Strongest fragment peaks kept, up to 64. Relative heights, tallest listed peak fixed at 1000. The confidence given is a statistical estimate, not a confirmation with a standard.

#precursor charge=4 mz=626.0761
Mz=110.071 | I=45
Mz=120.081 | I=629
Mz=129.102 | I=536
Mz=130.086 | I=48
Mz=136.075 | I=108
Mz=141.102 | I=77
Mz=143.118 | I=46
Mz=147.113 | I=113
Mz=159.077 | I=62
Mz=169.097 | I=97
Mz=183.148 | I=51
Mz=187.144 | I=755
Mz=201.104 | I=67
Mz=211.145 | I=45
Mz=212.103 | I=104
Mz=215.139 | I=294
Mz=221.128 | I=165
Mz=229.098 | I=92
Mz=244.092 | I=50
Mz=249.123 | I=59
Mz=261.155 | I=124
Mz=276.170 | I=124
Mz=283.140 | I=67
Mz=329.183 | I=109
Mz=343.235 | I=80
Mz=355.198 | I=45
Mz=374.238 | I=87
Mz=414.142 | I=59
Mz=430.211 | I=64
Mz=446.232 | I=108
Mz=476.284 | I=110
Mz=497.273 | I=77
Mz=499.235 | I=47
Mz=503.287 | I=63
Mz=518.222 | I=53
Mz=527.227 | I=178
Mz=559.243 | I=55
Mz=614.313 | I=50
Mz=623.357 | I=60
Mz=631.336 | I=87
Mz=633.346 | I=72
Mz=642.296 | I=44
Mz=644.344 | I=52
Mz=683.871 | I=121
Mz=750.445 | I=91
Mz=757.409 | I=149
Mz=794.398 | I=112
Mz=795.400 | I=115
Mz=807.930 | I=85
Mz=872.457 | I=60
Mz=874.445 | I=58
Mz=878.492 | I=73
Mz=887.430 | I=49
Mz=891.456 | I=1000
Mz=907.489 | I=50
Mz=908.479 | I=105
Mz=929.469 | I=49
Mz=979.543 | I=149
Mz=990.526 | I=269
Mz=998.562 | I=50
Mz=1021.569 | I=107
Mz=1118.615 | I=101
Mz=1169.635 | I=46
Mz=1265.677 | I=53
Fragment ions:
147.113 → y1 +K
261.155 → y3 +GG
374.238 → y4 +L
503.287 → y5 +E
631.336 → y6 +Q
794.398 → y7 +Y
891.456 → y8 +P
446.232 → y8++
990.526 → y9 +V
1118.615 → y10 +K
1265.677 → y11 +F
633.346 → y11++
683.871 → y12++ +T
757.409 → y13++ +F
807.930 → y14++ +T
872.457 → y15++ +E
929.469 → y16++ +N
215.139 → b2 +TL
329.183 → b3 +N
497.273 → b5 +PA
644.344 → b6 +F
887.430 → b8 +NE
129.102 → y1-H2O
130.086 → y1-NH3
614.313 → y6-NH3
874.445 → y8-NH3
187.144 → a2
141.102 → internal-PA-CO
169.097 → internal-PA
212.103 → internal-NP
221.128 → internal-TF-CO
244.092 → internal-NE
249.123 → internal-TF
276.170 → internal-FK
283.140 → internal-NPA
430.211 → internal-NPAF
476.284 → internal-TFKV
518.222 → internal-PYQE
120.081 → immonium F
136.075 → immonium Y
795.400 → y7 isotope
Potential peptides:
* TLNPAFNETFTFKVPYQELGGK (fairly confident)
Modifications: none; Chemical formula: C117H173N27O34; Calculated mass: 2500.2638 Da; Intensity explained: 80%; Backbone bonds with an ion: 18 of 21; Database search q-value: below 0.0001; Order taken from the database: T1-L2, P4-A5

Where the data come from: The study's record names Homo sapiens and Mus musculus. Mouse cerebellum lysed in 8 M urea, in-solution trypsin digestion, label-free nLC-ESI-MS/MS on Orbitrap Exploris 480; sacsin immunoprecipitation eluates from differentiated SH-SY5Y cells analysed on Q Exactive HF. Conditions of this sample: strain: C57BL/6; material: cerebellum; genotype: Sacs knockout; extract: whole tissue lysate (8 M urea); method: Orbitrap Exploris 480. Cleavage enzyme: trypsin. Fragmentation technique: HCD.